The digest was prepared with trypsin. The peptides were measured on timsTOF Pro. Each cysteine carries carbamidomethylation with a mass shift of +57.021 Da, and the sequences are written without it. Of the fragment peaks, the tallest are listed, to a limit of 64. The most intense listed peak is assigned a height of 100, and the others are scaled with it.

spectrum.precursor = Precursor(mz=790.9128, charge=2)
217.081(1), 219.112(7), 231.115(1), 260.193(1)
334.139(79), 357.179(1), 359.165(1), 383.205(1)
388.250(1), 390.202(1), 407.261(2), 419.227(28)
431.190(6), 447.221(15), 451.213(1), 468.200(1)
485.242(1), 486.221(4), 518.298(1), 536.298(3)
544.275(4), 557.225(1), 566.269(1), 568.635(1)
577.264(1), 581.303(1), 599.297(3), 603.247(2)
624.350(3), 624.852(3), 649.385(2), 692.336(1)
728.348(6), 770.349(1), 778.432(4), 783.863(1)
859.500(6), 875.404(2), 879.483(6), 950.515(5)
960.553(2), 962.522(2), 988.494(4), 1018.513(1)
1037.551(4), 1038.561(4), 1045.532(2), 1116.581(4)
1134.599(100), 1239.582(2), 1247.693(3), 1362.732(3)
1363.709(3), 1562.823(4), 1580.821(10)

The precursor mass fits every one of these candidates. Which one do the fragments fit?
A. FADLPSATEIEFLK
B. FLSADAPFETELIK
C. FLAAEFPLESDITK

A
Matching the b and y ions to the spectrum gives 17 for A, 3 for B and 2 for C.

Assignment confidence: very strong, 99%
Fragment annotation:
219.112 b(2)
260.193 y(2)
334.139 b(3)
390.202 IEF internal
407.261 y(3)
419.227 a(4)
447.221 b(4)
486.221 PSATE internal
518.298 y(4)-H2O
536.298 y(4)
544.275 b(5)
599.297 PSATEI internal
624.350 y(11) 2+
624.852 y(11) 2+ 13C
649.385 y(5)
778.432 y(6)
879.483 y(7)
950.515 y(8)
1037.551 y(9)
1038.561 y(9) 13C
1045.532 b(10)
1116.581 y(10)-H2O
1134.599 y(10)
1247.693 y(11)
1362.732 y(12)
1580.821 p